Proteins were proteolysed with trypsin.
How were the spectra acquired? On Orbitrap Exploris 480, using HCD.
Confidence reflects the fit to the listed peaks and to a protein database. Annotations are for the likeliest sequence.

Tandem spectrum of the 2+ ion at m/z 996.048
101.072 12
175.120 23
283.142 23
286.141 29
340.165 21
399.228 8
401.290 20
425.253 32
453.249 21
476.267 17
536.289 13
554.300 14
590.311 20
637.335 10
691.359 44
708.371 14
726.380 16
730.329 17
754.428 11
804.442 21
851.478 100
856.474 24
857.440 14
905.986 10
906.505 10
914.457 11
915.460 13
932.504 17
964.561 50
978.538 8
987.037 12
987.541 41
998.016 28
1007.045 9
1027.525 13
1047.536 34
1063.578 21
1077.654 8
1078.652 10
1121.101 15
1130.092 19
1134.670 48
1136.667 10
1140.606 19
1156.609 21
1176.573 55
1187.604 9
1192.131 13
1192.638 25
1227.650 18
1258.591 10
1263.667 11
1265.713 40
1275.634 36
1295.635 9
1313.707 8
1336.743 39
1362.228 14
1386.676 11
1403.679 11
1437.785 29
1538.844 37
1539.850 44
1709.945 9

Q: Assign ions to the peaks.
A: 101.072 = imm(Q), 175.120 = y1+, 283.142 = b3+, 340.165 = b4+, 401.290 = y3+, 425.253 = a5+, 453.249 = b5+, 536.289 = b6-H2O+, 554.300 = b6+, 637.335 = b7-H2O+, 708.371 = b8-H2O+, 726.380 = b8+, 754.428 = y6+, 851.478 = y7+, 857.440 = b9+, 914.457 = b10+, 964.561 = y8+, 987.037 = p-H2O++, 987.541 = p-NH3++, 1027.525 = b11+, 1077.654 = y9+, 1078.652 = y9+ 13C, 1134.670 = y10+, 1140.606 = b12+, 1265.713 = y11+, 1336.743 = y12+, 1437.785 = y13+, 1538.844 = y14+, 1539.850 = y14+ 13C

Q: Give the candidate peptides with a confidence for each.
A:
1. PGQGLTTAMGILPHTDLIR (0.99)

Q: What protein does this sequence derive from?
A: Uroporphyrinogen decarboxylase (URO-D) (DEACI_2562, A0A8S0X5Z3), residues 6 to 24.